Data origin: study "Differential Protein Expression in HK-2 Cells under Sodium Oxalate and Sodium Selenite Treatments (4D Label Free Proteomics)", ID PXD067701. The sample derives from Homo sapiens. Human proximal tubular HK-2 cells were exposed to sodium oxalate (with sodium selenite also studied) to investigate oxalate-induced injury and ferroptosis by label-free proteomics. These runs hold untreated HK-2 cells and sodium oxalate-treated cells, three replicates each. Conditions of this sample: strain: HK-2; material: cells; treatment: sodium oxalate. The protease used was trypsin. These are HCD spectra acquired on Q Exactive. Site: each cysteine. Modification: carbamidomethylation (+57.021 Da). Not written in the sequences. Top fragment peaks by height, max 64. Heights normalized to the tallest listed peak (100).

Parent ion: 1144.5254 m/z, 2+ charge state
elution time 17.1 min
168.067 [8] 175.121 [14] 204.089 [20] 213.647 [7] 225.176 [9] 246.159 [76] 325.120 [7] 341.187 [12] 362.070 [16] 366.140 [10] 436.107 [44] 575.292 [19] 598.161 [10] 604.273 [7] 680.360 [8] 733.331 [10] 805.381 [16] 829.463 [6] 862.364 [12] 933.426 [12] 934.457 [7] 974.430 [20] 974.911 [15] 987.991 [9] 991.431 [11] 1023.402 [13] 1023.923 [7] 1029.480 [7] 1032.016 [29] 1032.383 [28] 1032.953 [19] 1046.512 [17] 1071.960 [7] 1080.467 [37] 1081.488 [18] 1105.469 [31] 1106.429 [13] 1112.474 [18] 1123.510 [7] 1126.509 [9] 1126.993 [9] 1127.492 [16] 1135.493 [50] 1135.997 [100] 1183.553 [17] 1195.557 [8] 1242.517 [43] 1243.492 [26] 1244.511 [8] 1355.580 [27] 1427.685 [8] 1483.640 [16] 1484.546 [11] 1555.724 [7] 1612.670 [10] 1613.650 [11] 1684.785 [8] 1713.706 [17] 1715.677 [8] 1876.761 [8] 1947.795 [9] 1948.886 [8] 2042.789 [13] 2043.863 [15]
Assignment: KPDAYTEQLHNEEENEDAR (confidence 99%)
PTMs: none | Molecular formula: C94H142N28O39 | Calculated mass: 2286.9989 Da | Explained intensity: 57% | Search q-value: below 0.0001 | Protein: Proton-transporting V-type ATPase complex assembly regulator TMEM9 (TMEM9, Q9P0T7)
Peak labels: {"precursor-NH3^2+": 1135.997, "y2": 246.159, "precursor-H2O^2+": 1135.493, "y10": 1242.517, "y18^2+": 1080.467, "y9": 1105.469, "y11": 1355.580, "y16^2+": 974.430, "b5": 575.292, "y14": 1713.706, "b9": 1046.512, "b10": 1183.553, "y12": 1483.640, "b7": 805.381, "y1": 175.121, "y17-NH3^2+": 1023.402, "b3": 341.187, "y7": 862.364, "b8": 933.426, "y13": 1612.670, "y12-H2O^2+": 733.331, "y16": 1947.795, "y15": 1876.761, "b14": 1684.785, "b13": 1555.724, "y5": 604.273, "b9-NH3": 1029.480, "y18-NH3^2+": 1071.960}